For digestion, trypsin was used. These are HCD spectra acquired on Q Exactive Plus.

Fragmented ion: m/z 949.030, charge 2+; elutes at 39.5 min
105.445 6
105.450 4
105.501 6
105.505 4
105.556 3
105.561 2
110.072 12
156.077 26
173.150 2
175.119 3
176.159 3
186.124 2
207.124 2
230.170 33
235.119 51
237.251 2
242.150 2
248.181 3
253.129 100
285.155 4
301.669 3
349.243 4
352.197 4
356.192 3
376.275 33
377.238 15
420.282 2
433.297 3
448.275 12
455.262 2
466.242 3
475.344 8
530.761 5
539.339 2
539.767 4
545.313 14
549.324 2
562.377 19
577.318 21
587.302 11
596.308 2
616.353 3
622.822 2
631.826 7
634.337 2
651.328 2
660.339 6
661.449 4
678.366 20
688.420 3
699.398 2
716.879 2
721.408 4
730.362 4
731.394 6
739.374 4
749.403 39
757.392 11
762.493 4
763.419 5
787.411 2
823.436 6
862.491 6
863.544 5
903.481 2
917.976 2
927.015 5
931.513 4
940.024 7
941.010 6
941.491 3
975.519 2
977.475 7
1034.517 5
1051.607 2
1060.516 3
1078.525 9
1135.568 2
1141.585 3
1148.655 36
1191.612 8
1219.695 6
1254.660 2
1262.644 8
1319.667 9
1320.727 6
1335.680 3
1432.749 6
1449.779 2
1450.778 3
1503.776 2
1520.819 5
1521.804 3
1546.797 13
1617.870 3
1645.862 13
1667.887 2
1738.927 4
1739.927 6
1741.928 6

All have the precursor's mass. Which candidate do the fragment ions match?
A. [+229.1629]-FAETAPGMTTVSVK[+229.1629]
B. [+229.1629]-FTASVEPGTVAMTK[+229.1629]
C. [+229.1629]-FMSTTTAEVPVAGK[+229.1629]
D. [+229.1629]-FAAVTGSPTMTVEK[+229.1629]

A

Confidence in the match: very high
Peak identities: 230.170 cleaved tag | 349.243 a(1) | 376.275 y(1) | 377.238 b(1) | 420.282 a(2) | 448.275 b(2) | 475.344 y(2) | 549.324 a(3) | 562.377 y(3) | 577.318 b(3) | 661.449 y(4) | 678.366 b(4) | 716.879 y(12)-NH3^2 | 721.408 a(5) | 731.394 b(5)-H2O | 749.403 b(5) | 762.493 y(5) | 863.544 y(6) | 903.481 b(7) | 940.024 precursor-H2O^2 | 1034.517 b(8) | 1051.607 y(8) | 1135.568 b(9) | 1148.655 y(9) | 1219.695 y(10) | 1320.727 y(11) | 1335.680 b(11) | 1432.749 y(12)-NH3 | 1449.779 y(12) | 1450.778 y(12) isotope | 1503.776 b(13)-H2O | 1520.819 y(13)